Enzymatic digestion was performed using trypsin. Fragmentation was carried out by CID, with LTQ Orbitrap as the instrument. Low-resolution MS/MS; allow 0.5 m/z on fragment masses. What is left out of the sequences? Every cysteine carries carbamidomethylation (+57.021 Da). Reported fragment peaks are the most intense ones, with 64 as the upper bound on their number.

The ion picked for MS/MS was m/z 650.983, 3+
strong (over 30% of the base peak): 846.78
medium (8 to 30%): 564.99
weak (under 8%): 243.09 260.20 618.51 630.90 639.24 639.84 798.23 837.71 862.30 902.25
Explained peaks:
- 564.99: y14+++
- 846.78: y14++ or b14++
Leading candidate: MQPPEAYDKWTTNELK - 0.60
Measured neutral mass: 1949.927 Da